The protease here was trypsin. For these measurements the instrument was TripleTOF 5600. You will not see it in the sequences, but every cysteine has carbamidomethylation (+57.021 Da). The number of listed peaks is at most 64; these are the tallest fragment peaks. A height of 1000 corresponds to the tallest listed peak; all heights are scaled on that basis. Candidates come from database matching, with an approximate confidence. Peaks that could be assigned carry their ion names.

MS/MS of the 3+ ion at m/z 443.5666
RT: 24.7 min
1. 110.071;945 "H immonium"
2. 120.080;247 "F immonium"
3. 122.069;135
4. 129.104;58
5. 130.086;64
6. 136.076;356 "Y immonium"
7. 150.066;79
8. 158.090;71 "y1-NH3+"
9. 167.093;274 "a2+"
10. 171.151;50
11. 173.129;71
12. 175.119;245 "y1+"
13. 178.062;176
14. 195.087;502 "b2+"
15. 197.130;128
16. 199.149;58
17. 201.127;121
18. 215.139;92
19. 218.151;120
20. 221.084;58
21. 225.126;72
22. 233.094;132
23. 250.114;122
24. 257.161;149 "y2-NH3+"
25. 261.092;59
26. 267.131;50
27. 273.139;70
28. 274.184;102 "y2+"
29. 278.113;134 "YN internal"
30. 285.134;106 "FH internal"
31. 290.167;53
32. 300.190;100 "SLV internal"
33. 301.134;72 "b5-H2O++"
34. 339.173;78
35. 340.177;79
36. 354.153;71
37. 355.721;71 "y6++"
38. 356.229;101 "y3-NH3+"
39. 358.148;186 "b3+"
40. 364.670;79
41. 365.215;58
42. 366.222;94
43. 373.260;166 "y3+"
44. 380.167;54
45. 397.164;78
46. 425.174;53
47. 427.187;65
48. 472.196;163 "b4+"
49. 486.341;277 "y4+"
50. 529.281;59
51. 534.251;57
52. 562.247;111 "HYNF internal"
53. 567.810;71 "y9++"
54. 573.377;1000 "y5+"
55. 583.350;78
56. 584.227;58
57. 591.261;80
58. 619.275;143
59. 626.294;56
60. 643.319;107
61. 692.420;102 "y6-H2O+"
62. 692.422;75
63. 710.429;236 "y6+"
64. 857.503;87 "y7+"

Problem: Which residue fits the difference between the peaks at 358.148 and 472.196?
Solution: The distance between the peaks is 114.048, which fits the residue mass of asparagine (N), 114.043.

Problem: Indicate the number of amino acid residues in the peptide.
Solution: 11 amino acid residues.

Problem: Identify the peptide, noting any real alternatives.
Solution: GHYNFHSLVVR 0.99

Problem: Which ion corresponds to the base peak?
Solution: m/z: 573.377 | Ion: y5+ | Description: the last 5 residues (SLVVR), charge 1+

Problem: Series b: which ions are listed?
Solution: b2, b3 and b4.